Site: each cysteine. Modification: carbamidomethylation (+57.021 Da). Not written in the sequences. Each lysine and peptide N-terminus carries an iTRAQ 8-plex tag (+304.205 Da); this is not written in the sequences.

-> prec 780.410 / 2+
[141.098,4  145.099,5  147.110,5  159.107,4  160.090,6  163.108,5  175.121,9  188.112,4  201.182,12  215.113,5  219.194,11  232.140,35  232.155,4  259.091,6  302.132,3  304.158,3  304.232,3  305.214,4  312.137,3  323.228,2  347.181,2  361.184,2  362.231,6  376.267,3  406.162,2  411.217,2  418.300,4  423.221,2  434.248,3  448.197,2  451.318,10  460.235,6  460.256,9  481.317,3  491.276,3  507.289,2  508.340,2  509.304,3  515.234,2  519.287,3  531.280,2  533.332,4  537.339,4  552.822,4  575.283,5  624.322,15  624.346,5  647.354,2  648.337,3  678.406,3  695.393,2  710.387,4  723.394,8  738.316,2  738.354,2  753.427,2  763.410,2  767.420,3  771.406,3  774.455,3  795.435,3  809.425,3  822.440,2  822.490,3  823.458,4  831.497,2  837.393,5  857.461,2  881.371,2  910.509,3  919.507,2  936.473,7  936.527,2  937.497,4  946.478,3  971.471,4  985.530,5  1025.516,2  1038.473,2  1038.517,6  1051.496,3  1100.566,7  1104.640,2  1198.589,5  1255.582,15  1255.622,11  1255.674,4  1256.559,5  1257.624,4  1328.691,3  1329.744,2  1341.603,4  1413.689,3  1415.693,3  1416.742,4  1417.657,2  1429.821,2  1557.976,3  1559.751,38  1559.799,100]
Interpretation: GFDVVYDIN[+0.9840]GR
Conf.: 0.98
Mods: deamidation on N9; Molecular formula: C63[13C]7H106N17[15N]O22; Matched intensity: 42%; Backbone bonds with an ion: 9 of 10; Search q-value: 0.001; Order taken from the database: I8-N9
Marked peaks: {"y1": 175.121, "y2-17": 215.113, "y2": 232.140, "cleaved tag": 305.214, "b1": 362.231, "y8-17(2+)": 460.235, "y4": 460.256, "a2": 481.317, "b2": 509.304, "y5": 575.283, "b3": 624.322, "b4": 723.394, "y6": 738.354, "p-18(2+)": 771.406, "y8": 936.473, "b6": 985.530, "y9": 1051.496, "b7": 1100.566, "y10": 1198.589, "b9": 1328.691, "p": 1559.799}

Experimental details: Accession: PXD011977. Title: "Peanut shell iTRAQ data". The sample analysed here came from Arachis hypogaea. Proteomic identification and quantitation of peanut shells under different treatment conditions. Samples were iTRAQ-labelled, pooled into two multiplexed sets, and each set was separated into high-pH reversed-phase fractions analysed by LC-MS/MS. Sample details: run type: fraction series; material: shell; extract: high-pH reversed-phase peptide fraction; itraq channels: mixed treatment conditions. Cleavage enzyme: trypsin. Acquisition instrument: TripleTOF 5600.